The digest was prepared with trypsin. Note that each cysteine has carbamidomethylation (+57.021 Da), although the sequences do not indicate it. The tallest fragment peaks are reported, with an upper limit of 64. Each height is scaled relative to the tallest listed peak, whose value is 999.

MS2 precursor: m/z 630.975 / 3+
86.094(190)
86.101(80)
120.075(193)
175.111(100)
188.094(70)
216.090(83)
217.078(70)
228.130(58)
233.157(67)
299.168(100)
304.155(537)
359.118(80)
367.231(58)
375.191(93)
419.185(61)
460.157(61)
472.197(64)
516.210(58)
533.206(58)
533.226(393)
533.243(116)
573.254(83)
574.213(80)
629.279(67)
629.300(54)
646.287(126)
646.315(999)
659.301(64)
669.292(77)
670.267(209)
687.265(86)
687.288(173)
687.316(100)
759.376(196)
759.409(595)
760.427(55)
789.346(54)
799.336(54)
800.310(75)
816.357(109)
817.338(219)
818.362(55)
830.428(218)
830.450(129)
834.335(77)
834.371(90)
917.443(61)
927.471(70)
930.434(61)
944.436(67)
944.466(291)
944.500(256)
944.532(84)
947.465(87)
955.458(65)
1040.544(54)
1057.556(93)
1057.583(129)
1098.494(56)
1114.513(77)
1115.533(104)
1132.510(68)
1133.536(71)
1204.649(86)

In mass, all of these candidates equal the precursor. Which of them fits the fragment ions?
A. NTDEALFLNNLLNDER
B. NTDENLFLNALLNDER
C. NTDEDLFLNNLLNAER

NTDENLFLNALLNDER, candidate B.

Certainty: confident, 99%
Annotation: 646.315 (y5); 759.409 (y6); 304.155 (y2); 533.226 (y4); 944.466 (y8); 817.338 (b7-NH3); 830.428 (y7); 670.267 (b6-NH3); 86.094 (imm. L/I); 687.288 (b6); 816.357 (b7-H2O); 1115.533 (b10-NH3); 175.111 (y1); 299.168 (internal-LNA); 1057.556 (y9); 834.371 (b7); 947.465 (b8); 1204.649 (y10); 216.090 (b2); 359.118 (internal-DEN); 574.213 (b5); 669.292 (b6-H2O); 1114.513 (b10-H2O); 217.078 (internal-TD); 188.094 (a2); 927.471 (y8-NH3); 1132.510 (b10); 629.279 (y5-NH3); 472.197 (internal-DENL); 659.301 (a6); 460.157 (b4); 930.434 (b8-NH3); 419.185 (y3); 516.210 (y4-NH3); 228.130 (internal-NL); 1040.544 (y9-NH3)